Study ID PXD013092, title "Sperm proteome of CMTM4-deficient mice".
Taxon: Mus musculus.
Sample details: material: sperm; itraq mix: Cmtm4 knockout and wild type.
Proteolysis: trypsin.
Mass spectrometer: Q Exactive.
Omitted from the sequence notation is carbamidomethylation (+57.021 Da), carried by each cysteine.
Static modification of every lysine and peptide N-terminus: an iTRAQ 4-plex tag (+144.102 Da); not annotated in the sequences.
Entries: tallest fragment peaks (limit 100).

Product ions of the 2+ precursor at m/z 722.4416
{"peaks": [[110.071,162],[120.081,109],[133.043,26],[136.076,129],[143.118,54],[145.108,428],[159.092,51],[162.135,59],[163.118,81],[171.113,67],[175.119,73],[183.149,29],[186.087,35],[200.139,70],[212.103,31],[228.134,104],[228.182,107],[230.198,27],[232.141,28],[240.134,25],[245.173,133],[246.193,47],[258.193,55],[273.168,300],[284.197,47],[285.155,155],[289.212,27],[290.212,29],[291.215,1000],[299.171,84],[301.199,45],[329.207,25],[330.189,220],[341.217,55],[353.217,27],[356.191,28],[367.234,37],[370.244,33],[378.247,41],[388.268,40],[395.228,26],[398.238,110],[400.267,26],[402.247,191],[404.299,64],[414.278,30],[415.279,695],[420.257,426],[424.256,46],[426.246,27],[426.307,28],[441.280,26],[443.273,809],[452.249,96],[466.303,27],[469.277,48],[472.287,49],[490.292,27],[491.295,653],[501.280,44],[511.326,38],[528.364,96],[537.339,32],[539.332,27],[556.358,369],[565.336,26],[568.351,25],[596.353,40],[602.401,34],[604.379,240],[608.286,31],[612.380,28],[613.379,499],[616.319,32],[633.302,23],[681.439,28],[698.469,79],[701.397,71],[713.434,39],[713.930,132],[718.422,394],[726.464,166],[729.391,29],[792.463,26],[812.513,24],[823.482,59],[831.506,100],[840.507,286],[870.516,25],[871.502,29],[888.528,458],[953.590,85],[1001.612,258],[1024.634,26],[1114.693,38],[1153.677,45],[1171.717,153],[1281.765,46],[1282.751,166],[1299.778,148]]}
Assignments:
143.118,int GL-28
145.108,intact tag
171.113,int GL
200.139,int IN-28
228.134,int IN
245.173,a1
273.168,b1
284.197,int GLL
285.155,int GIN
291.215,y1
299.171,int NIA
330.189,b2
341.217,int INI
398.238,int LGIN
402.247,y2-18
415.279,a3
420.257,y2
426.246,b3-17
443.273,b3
491.295,y3
528.364,a4
539.332,b4-17
556.358,b4
596.353,b5-17
604.379,y4
613.379,b5
698.469,a6
701.397,y5-17
713.434,parent-18(2+)
713.930,parent-17(2+)
718.422,y5
726.464,b6
812.513,a7
823.482,b7-17
831.506,y6
840.507,b7
870.516,y7-18
871.502,y7-17
888.528,y7
953.590,b8
1001.612,y8
1024.634,b9
1114.693,y9
1153.677,b10
1171.717,y10
Suggested sequence: QGLLGINIAEK (99%)
Modifications: only the fixed ones; Molecular formula: C59[13C]6H114N16[15N]2O18; Precursor error: -1.0 ppm; Explained intensity: 78%; Taxon: Mus musculus; Observed mass: 1442.869 Da